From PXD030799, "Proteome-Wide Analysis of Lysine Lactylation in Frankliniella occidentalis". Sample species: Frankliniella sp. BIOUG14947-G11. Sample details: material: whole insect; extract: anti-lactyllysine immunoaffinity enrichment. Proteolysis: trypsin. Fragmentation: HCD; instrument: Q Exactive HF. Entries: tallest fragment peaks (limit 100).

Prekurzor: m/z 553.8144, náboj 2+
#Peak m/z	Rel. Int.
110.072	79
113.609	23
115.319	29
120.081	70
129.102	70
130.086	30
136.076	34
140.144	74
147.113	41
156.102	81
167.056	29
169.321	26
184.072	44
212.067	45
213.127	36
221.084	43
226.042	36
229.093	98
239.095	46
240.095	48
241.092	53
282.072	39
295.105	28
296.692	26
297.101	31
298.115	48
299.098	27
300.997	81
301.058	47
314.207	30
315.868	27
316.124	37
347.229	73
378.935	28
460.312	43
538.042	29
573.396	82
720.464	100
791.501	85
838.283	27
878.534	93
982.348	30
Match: NNSAFLLK[Lactyl]K
Estimated confidence: highly likely, 90%
PTMs: lactylation on K8
Chemical formula: C50H83N13O15
Calculated mass: 1105.6132 Da
Intensity explained: 47%
Bonds covered: 7 of 8
Marked peaks: imm(F) 120.08, y1-H2O 129.10, y1-NH3 130.09, y1 147.11, b2-NH3 212.07, b2 229.09, b3-H2O 298.12, b3-NH3 299.10, internal LK[Lactyl] 314.21, b3 316.12, y2 347.23, y3 460.31, y4 573.40, y5 720.46, y6 791.50, y7 878.53